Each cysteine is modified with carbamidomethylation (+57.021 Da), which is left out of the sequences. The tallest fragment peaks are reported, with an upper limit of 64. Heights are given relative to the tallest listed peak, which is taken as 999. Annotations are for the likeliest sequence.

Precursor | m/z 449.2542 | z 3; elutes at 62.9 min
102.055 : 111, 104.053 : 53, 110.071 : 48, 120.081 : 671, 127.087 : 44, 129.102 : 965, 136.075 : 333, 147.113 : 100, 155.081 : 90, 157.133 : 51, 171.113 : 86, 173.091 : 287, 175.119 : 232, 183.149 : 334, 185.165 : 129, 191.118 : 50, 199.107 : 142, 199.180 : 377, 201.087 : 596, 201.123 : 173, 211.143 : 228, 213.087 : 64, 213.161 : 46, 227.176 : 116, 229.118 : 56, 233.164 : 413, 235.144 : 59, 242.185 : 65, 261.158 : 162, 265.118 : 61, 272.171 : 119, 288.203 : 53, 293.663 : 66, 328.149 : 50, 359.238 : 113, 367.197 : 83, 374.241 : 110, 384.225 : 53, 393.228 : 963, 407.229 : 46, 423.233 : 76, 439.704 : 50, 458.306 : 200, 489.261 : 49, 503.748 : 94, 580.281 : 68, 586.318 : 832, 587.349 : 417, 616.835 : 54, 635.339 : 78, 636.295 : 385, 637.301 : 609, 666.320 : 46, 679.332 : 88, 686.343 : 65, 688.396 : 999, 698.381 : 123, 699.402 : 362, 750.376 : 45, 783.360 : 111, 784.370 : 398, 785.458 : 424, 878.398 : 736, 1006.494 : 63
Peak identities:
175.119: y1
423.233: y3
666.320: y5
878.398: y7
439.704: y7^2
1006.494: y8
503.748: y8^2
616.835: y10^2
227.176: b2
586.318: b10^2
199.180: a2
102.055: imm(E)
120.081: imm(F)
Possible sequences:
- ILIKPDNETFR [99%]
Modifications: none; Chemical formula: C61H100N16O18; Calculated monoisotopic mass: 1344.7402 Da; Intensity explained: 24%

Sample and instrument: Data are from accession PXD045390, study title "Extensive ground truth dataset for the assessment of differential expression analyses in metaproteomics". The enzyme used for digestion was trypsin. How were the spectra acquired? On Orbitrap Exploris 480, using HCD.